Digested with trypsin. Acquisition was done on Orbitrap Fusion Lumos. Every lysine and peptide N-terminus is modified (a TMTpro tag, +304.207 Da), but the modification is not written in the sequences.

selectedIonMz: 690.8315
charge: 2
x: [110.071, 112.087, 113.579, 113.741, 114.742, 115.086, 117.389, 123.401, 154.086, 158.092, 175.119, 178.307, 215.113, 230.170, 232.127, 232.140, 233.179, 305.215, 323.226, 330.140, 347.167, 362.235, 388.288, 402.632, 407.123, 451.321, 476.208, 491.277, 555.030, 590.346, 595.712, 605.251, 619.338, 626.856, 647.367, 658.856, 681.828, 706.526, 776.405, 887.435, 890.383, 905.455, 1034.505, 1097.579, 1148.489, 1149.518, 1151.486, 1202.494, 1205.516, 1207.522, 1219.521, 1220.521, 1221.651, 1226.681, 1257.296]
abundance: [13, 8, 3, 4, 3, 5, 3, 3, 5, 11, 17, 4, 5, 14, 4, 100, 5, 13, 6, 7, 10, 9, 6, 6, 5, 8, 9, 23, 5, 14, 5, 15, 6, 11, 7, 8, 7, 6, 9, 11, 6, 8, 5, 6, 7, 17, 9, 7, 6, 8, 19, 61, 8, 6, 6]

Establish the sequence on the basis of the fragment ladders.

From precursor m/z 690.8315 and charge 2+, the neutral mass comes to 1379.648 Da.

Starting from water plus a proton (19.018), the y series reads from the C-terminus:
y1 175.119: +156.101 = R
y2 232.140: +57.021 = G
y3 347.167: +115.027 = D
y4 476.208: +129.041 = E
y5 605.251: +129.043 = E
y 890.383: +285.132 = a mass that would fit E + R, or V + W
Between the last y ion and the whole peptide (MH+): 490.27 = a mass that would fit W, or A + D, or E + G, after taking off the terminal +304.21

b series, N-terminal residue first, counted from a proton (1.007):
b1 362.235: +361.228 = G with the terminal +304.21
b2 491.277: +129.042 = E
b3 590.346: +99.069 = V
b4 647.367: +57.021 = G
b5 776.405: +129.038 = E
b6 905.455: +129.050 = E
b8 1149.518: +244.063 = a mass that would fit D + E
Subtracting water and the last b ion from MH+: 213.13 = a mass that would fit G + R, or N + V

The match is the peptide GEVGEEEDGR. Its calculated mass is 1379.649 Da.

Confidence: 99%
Peak annotations: 175.119 y1, 232.140 y2, 347.167 y3, 476.208 y4, 605.251 y5, 890.383 y8, 362.235 b1, 491.277 b2, 590.346 b3, 647.367 b4, 776.405 b5, 905.455 b6, 1149.518 b8, 158.092 y1-NH3, 215.113 y2-NH3, 330.140 y3-NH3, 887.435 b6-H2O, 681.828 precursor-H2O++, 112.087 immonium R-NH3, 305.215 tag ion